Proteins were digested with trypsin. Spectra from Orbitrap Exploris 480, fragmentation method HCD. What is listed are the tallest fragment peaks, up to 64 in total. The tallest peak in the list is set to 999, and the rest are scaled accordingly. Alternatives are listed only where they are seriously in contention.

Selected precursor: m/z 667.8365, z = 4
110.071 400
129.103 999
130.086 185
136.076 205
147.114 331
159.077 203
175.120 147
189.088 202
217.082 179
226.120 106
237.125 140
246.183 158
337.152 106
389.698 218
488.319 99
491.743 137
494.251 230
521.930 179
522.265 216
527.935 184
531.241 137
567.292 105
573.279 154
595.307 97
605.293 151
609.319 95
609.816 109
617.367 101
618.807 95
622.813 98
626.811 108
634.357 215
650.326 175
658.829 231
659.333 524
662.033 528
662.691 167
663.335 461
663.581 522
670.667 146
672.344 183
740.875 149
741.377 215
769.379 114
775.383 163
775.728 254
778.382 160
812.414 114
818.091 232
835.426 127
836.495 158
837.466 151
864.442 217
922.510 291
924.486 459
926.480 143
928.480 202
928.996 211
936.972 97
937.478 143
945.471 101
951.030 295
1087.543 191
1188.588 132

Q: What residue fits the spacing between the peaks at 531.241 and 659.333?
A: Gap 128.092: lysine (K), residue mass 128.095.

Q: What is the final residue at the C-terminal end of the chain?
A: The residue is lysine (K).

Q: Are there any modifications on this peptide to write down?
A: No modification to report.

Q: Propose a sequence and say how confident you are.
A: SEKGEKHWYVVHTYSGYENKVK (0.99)

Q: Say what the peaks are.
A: 129.10 -> y1-H2O | 659.33 -> b6 | 663.58 -> precursor-NH3++++ | 663.34 -> y11++ | 924.49 -> y8 | 110.07 -> imm H | 147.11 -> y1 | 818.09 -> y20+++ | 494.25 -> b12+++ | 389.70 -> b7-H2O++ | 741.38 -> b12++ isotope | 136.08 -> imm Y | 189.09 -> a2 | 1087.54 -> y9 | 130.09 -> y1-NH3 | 527.94 -> b13+++ | 672.34 -> b11++ | 217.08 -> b2 | 775.38 -> y19+++ | 778.38 -> b7-H2O | 246.18 -> y2 | 573.28 -> b9++ | 740.88 -> b12++ | 670.67 -> y16+++ | 937.48 -> y15++ isotope | 491.74 -> b8++ | 531.24 -> b5 | 1188.59 -> y10 | 835.43 -> y14-NH3++ | 617.37 -> y5 | 488.32 -> y4 | 622.81 -> b10++ | 936.97 -> y15++

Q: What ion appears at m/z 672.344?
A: The peak at m/z 672.344 is the ion b11++, which here means the first 11 residues (SEKGEKHWYVV), charge 2+.

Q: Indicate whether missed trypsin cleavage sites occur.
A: Missed after K3, K6 and K20; count 3.